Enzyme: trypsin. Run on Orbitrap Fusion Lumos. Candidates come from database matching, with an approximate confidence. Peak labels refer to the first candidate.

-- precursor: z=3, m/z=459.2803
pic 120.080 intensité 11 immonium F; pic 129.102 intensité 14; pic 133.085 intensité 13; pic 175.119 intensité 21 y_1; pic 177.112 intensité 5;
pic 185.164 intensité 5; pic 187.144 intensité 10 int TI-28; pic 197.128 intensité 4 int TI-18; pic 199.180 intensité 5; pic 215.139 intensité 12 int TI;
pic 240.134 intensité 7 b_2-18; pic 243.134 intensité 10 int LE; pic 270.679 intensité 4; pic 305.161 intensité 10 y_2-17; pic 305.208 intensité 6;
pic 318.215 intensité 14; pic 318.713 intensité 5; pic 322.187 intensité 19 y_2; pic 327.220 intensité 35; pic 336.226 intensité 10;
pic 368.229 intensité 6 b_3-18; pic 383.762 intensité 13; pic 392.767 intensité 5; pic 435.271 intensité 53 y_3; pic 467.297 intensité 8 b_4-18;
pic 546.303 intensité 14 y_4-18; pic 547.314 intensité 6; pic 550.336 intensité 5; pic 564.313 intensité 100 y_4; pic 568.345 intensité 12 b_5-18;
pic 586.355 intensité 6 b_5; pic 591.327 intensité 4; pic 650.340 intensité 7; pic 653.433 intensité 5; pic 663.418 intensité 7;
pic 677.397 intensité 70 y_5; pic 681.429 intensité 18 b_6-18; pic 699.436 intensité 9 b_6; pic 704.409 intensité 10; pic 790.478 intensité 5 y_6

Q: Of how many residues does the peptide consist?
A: 11 residues in total.

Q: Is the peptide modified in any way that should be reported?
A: None.

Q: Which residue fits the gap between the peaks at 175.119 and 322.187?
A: gap=147.068; residue=phenylalanine (F); residue mass=147.068

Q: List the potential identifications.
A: EKKVTILELFR
Confidence in the match: almost certain

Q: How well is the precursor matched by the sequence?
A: Compared with the calculated m/z (459.2818), the error amounts to -3.2 ppm.

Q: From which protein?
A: Solute carrier family 2, facilitated glucose transporter member 1 (SLC2A1, P11166), residues 254 to 264.